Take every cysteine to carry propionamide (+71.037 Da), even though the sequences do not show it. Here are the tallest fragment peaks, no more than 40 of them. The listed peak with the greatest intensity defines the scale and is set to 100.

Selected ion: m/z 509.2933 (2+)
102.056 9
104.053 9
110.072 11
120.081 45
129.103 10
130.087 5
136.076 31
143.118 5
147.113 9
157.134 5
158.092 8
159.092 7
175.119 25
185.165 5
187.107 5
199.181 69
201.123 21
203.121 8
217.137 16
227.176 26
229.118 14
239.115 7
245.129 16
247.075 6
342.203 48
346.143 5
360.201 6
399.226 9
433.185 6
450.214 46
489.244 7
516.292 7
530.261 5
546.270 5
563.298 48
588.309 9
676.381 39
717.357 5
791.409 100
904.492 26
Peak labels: y1 +R (175.12); y4 +GMS (450.21); y5 +L (563.30); y6 +I (676.38); y7 +D (791.41); y8 +L (904.49); b2 +IL (227.18); b3 +D (342.20); y1-NH3 (158.09); y4-NH3 (433.19); y5-NH3 (546.27); a2 (199.18); int. LD-CO (201.12); int. LD (229.12); int. DILG (399.23); imm(M) (104.05)
Top candidate: ILDILGMSR
Est. probability: 0.99
Modifications: none
Molecular formula: C44H80N12O13S
Intensity explained: 67%
Backbone bonds with an ion: 6 of 8
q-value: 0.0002
Precursor neutral mass: 1016.572 Da
Residues the ladder does not order: G6-S8

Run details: Proteolysis was carried out with trypsin. MS instrument: Q Exactive.